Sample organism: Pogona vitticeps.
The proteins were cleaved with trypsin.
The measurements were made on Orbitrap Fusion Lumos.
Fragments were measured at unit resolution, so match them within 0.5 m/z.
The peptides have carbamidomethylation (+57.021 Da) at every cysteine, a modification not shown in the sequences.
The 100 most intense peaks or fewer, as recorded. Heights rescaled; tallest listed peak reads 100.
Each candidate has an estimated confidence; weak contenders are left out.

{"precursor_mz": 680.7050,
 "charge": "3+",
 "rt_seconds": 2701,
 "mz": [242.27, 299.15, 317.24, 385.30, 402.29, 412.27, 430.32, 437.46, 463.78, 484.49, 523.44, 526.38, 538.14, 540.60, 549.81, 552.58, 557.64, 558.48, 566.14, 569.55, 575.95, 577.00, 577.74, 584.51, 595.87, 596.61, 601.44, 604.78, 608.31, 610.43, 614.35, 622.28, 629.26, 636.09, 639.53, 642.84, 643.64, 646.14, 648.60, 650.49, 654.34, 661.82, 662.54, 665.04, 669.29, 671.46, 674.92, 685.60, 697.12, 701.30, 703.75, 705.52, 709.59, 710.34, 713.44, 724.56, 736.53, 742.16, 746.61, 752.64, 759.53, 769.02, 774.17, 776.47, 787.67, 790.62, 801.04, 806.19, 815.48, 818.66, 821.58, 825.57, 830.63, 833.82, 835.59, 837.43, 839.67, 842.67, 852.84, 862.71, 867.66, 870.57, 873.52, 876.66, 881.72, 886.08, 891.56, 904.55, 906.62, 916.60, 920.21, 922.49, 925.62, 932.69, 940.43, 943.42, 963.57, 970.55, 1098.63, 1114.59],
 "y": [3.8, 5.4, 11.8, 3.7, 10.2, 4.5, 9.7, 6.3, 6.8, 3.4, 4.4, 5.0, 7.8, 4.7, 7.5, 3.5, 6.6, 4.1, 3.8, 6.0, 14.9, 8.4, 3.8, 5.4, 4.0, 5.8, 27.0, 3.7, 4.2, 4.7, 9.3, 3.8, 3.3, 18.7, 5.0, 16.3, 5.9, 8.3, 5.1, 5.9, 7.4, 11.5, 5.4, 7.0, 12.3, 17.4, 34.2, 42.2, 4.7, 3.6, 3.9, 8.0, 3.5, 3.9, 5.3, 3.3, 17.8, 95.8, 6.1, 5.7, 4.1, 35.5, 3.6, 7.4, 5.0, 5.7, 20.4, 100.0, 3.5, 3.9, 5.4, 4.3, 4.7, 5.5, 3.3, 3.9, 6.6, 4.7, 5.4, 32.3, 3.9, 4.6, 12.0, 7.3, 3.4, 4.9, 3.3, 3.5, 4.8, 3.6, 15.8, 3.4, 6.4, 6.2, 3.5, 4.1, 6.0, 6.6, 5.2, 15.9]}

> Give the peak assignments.
705.52 → y6
776.47 → y7
873.52 → y8
1114.59 → y11
636.09 → y12++
685.60 → y13++
742.16 → y14++
806.19 → y15++
862.71 → y16++
920.21 → y17++
642.84 → y18+++
661.82 → y19+++
317.24 → b4
430.32 → b5
671.46 → b7
299.15 → b4-H2O
412.27 → b5-H2O
402.29 → a5
674.92 → prec-H2O+++

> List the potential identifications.
GGSDLKIVRPGSPAGVTCIR
Certainty: 0.99

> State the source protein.
Fibrinogen alpha chain (FGA, A0A6J0SKZ0), residues 311 to 330.

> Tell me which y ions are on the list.
y6, y7, y8, y11, y12, y13, y14, y15, y16, y17, y18 and y19.